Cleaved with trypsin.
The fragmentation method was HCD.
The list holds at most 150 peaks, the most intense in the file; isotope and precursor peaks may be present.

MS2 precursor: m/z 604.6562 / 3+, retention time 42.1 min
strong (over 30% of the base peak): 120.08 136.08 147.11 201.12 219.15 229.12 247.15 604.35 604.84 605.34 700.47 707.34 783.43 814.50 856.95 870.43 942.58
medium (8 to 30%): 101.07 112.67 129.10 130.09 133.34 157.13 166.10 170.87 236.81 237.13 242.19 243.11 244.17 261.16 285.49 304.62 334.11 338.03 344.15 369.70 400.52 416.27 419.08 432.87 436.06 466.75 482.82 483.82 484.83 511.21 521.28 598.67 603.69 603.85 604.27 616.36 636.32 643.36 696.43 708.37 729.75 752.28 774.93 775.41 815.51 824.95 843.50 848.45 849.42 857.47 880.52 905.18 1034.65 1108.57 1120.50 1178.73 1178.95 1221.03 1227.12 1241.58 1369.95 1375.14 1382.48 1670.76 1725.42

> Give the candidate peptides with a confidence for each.
#1 VFLRAINQYADM[+15.9949]LNK [secure, 99%]

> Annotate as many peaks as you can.
147.11 (y1), 261.16 (y2), 521.28 (y4), 636.32 (y5), 707.34 (y6), 783.43 (y13^2), 856.95 (y14^2), 247.15 (b2), 814.50 (b7), 129.10 (y1-H2O), 130.09 (y1-NH3), 824.95 (y14-CH4SO^2), 848.45 (y14-NH3^2), 219.15 (a2), 334.11 (int ADM[+15.9949]), 101.07 (imm(Q)), 120.08 (imm(F)), 136.08 (imm(Y)), 815.51 (b7+i)

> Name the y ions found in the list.
y1, y2, y4, y5, y6, y13 and y14.

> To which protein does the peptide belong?
Dedicator of cytokinesis protein 1 (DOCK1, Q14185), residues 995 to 1009.

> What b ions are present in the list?
b2 and b7.